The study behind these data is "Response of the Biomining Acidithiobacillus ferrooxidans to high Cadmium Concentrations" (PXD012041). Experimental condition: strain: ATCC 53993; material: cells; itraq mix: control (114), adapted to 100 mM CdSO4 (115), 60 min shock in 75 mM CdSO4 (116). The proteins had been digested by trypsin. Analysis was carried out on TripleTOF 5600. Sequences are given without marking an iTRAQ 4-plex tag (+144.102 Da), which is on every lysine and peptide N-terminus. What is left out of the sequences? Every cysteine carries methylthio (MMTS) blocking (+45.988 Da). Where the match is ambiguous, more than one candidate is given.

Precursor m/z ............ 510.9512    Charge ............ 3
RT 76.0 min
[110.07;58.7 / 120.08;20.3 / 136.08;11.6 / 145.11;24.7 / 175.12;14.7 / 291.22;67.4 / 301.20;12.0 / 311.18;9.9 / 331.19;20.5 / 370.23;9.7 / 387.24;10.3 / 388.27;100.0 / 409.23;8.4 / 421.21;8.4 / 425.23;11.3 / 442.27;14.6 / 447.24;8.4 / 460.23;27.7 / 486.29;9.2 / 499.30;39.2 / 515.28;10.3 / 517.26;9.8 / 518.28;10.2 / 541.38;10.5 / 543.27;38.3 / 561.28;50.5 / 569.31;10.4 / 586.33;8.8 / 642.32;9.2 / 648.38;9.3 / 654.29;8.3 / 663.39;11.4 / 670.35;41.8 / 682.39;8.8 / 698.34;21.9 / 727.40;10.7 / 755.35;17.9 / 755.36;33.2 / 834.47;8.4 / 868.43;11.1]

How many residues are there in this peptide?
10 residues long.

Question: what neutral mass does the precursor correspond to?
Computed: 1529.832 Da. Method: (m/z − 1.00728) × 3.

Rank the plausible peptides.
WETHGLFQPK
ID confidence: 0.99

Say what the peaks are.
y(1) at 291.22, y(2) at 388.27, y(4) at 663.39, b(1) at 331.19, b(2) at 460.23, b(3) at 561.28, b(4) at 698.34, b(5) at 755.36, b(6) at 868.43, y(3)-NH3 at 499.30, b(3)-H2O at 543.27, imm H at 110.07

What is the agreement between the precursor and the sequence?
m/z (calc) = 510.9484; error = +5.4 ppm.

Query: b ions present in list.
b1, b2, b3, b4, b5 and b6.

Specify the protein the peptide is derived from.
Valine--tRNA ligase (valS, A0A2W1KKC5), residues 22 to 31.

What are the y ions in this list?
y1, y2 and y4.